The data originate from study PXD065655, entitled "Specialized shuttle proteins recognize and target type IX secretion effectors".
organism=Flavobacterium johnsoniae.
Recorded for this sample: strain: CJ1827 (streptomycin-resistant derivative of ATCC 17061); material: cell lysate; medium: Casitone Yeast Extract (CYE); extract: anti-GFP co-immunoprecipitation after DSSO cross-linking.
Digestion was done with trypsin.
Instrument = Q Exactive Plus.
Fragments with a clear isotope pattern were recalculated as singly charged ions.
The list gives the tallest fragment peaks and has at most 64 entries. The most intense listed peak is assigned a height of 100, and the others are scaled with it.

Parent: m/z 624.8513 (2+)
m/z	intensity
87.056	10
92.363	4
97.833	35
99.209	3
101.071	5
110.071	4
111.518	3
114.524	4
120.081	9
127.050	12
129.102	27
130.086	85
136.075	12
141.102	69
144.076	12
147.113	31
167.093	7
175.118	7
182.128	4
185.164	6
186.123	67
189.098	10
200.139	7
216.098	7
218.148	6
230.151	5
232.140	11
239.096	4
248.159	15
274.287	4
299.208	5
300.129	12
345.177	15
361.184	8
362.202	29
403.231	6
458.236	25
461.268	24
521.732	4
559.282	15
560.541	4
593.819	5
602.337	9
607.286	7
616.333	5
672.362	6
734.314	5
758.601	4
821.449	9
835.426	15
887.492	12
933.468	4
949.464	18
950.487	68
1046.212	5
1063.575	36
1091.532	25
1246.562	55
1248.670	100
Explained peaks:
* 87.056 = N immonium
* 120.081 = F immonium
* 129.102 = y1-H2O
* 130.086 = y1-NH3
* 147.113 = y1
* 186.123 = b1
* 216.098 = int. NT
* 230.151 = y2-H2O
* 248.159 = y2
* 299.208 = b2
* 345.177 = y3-NH3
* 361.184 = int. NFV
* 362.202 = y3
* 461.268 = y4
* 616.333 = parent-NH3^2+
* 821.449 = y7
* 887.492 = b7
* 933.468 = y8-NH3
* 950.487 = y8
* 1063.575 = y9
Putative peptide: [+57.0215]-KLENFVVNTK
Assignment confidence: weak
Other candidates: K[+57.0215]LENFVVNTK, very weak
Observed mass: 1247.688 Da